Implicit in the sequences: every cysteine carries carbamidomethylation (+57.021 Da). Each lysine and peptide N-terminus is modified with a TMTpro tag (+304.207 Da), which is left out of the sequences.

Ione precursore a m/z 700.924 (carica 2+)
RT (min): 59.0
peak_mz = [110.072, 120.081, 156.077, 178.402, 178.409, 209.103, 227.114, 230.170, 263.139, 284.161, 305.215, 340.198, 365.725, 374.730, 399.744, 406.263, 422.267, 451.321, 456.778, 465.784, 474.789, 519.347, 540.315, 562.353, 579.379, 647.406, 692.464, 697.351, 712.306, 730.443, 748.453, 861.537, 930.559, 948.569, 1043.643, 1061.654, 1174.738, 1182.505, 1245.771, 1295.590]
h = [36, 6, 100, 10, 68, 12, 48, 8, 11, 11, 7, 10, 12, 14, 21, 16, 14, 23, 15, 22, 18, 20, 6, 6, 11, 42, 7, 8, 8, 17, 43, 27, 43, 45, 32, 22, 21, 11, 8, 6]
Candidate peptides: {"TIQTISLLAH": "99%"}
Chemical formula: C57[13C]7H110N14[15N]2O18
Calculated monoisotopic mass: 1399.8360 Da
Explained intensity: 64%
Backbone bonds with an ion: 9 of 9
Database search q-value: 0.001
Source protein: Helicase SRCAP (SRCAP, Q6ZRS2)
Measured neutral mass: 1399.833 Da
What each peak is: 110.072 = immonium H, 156.077 = y1, 209.103 = y2-H2O, 227.114 = y2, 305.215 = tag ion, 340.198 = y3, 406.263 = b1, 519.347 = b2, 540.315 = y5, 647.406 = b3, 730.443 = b4-H2O, 748.453 = b4, 861.537 = b5, 930.559 = b6-H2O, 948.569 = b6, 1043.643 = b7-H2O, 1061.654 = b7, 1174.738 = b8, 1245.771 = b9

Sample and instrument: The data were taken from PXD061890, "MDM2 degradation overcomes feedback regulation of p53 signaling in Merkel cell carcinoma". The biological source of the sample is Homo sapiens. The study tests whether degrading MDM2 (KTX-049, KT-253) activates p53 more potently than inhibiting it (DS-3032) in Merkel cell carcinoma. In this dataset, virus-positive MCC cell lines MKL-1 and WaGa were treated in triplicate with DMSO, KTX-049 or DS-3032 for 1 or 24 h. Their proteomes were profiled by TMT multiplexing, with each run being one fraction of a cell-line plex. The digest was prepared with trypsin. These are HCD spectra acquired on Orbitrap Fusion Lumos.